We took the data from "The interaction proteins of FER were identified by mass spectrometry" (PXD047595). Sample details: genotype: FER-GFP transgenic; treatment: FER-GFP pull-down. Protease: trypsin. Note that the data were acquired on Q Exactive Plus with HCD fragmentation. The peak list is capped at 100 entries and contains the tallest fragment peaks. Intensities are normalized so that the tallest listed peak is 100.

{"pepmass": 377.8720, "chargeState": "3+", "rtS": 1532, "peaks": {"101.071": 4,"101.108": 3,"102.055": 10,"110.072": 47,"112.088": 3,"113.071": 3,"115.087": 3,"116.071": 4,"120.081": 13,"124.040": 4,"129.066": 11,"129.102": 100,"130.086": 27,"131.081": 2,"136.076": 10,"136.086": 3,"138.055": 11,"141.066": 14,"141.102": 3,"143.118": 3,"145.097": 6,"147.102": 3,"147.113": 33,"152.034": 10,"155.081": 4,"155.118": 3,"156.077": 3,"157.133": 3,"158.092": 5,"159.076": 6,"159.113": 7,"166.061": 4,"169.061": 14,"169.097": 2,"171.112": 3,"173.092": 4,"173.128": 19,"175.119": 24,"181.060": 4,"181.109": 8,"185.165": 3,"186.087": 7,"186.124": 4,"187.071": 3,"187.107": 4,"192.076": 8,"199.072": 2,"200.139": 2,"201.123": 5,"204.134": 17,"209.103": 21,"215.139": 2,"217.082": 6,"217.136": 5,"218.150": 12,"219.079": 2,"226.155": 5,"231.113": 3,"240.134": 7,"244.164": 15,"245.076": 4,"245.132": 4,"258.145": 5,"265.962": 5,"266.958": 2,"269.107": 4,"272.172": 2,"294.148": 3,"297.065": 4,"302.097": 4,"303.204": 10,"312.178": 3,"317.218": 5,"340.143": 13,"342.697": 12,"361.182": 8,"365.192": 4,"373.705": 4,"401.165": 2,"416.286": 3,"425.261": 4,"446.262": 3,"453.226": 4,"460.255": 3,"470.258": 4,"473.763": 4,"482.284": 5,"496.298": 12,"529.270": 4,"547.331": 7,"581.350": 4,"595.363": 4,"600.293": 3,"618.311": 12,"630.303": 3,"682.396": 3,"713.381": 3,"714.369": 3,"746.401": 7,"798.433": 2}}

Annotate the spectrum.
* 147.113 = y1 +K
* 218.150 = y2 +A
* 317.218 = y3 +V
* 159.113 = y3++
* 446.262 = y4 +E
* 618.311 = y6 +GD
* 746.401 = y7 +K
* 373.705 = y7++
* 473.763 = y9++ +SL
* 186.087 = b2 +GQ
* 129.102 = y1-H2O
* 130.086 = y1-NH3
* 200.139 = y2-H2O
* 201.123 = y2-NH3
* 600.293 = y6-H2O
* 365.192 = y7-NH3++
* 169.061 = b2-NH3
* 158.092 = a2
* 302.097 = internal GDE
* 401.165 = internal GDEV
* 101.071 = immonium Q
* 101.108 = immonium K
* 102.055 = immonium E

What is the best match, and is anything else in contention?
GQSLKGDEVAK - 99%

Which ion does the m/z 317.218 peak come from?
The signal at m/z 317.218 corresponds to y3, namely the last 3 residues (VAK), charge 1+.

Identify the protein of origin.
Protein TIC110, chloroplastic (TIC110, Q8LPR9), residues 205 to 215 (not unique: other genes encoding it, 3).